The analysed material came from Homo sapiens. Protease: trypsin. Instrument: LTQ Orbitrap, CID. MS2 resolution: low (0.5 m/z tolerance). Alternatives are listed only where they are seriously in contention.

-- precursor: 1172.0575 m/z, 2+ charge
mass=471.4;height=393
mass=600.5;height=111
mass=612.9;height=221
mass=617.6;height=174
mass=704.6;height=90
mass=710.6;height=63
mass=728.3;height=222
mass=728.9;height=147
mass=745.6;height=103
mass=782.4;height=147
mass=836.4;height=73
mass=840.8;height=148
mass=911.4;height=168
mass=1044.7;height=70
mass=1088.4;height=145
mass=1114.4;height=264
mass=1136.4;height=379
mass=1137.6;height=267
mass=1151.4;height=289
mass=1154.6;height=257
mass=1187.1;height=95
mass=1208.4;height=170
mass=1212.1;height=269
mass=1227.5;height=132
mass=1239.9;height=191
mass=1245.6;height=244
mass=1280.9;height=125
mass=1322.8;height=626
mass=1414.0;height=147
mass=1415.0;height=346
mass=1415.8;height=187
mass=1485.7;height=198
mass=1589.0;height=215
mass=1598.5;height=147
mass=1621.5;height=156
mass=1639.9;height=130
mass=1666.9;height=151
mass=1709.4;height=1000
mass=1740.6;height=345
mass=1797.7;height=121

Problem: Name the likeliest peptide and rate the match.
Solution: IDQFLQLADYDWMTGDLGNK
Match confidence: 99%

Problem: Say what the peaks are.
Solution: 704.6 (y7), 1136.4 (y10), 1415.0 (y12), 1485.7 (y13), 617.6 (b5), 745.6 (b6), 1044.7 (b9), 1322.8 (b11), 1639.9 (b13), 1740.6 (b14), 1797.7 (b15), 600.5 (b5-NH3), 1137.6 (y10 13C), 1415.8 (y12 13C)

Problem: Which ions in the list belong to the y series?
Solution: y7, y10, y12 and y13.